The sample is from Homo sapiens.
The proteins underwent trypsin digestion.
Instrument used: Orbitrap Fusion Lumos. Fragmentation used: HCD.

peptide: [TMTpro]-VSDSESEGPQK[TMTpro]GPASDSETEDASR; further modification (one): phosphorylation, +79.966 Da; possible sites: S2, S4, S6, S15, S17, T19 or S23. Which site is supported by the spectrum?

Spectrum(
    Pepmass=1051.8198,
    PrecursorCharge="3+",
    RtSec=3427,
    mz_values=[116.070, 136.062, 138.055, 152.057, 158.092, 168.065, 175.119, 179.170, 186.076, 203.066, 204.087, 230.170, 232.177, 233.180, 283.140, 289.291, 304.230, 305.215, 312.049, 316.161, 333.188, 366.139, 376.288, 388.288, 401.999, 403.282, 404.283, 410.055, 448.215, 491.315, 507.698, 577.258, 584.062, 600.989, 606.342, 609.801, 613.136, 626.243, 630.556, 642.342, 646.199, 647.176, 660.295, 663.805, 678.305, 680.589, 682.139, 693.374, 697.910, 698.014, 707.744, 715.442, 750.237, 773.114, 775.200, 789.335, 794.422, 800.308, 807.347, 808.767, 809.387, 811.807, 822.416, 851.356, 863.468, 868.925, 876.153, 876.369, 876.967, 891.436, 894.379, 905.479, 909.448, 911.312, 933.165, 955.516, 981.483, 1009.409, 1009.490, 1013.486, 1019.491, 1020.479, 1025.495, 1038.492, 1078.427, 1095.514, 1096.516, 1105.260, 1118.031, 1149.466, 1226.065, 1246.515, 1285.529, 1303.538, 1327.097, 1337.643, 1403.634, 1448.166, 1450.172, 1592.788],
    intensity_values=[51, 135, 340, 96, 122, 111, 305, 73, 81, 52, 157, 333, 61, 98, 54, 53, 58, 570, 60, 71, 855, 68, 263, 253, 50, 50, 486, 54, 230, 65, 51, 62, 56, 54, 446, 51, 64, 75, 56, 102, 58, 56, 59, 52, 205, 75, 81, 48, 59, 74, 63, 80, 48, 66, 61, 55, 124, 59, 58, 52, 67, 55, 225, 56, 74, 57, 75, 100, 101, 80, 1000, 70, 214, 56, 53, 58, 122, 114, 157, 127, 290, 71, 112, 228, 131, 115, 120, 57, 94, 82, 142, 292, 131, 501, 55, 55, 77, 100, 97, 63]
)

The location is S15: [TMTpro]-VSDSESEGPQK[TMTpro]GPAS[Phospho]DSETEDASR. The site that agrees with y(8)+ at 894.379 and y(9)+ at 1009.409 is S15 and not S17. The evidence from y(6)+ at 678.305, y(8)+ at 894.379 and y(9)+ at 1009.409 fits S15 and not T19. y(3)+ at 333.188, y(4)+ at 448.215 and y(8)+ at 894.379: consistent with S15, not with S23.

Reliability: near certain
Peak annotations: y(1)-NH3+ 158.092; y(1)+ 175.119; int SD 203.066; int GPQ 283.140; tag ion 305.215; y(3)-NH3+ 316.161; y(3)+ 333.188; a(1)+ 376.288; b(1)+ 404.283; y(4)+ 448.215; b(2)+ 491.315; y(5)+ 577.258; b(3)+ 606.342; y(6)-H2O+ 660.295; y(6)+ 678.305; b(4)+ 693.374; int GPQK[TMTpro] 715.442; y(7)-H2O+ 789.335; a(5)+ 794.422; y(7)+ 807.347; b(5)+ 822.416; y(8)-H2O+ 876.369; b(11)++ 876.967; b(6)-H2O+ 891.436; y(8)+ 894.379; b(12)++ 905.479; b(6)+ 909.448; y(9)+ 1009.409; y(17)-H3PO4++ 1009.490; b(7)-H2O+ 1020.479; b(7)+ 1038.492; y(10)-H3PO4+ 1078.427; b(8)+ 1095.514; b(8)+ iso1 1096.516; y(11)-H3PO4+ 1149.466; y(12)-H3PO4+ 1246.515; y(13)-H3PO4+ 1303.538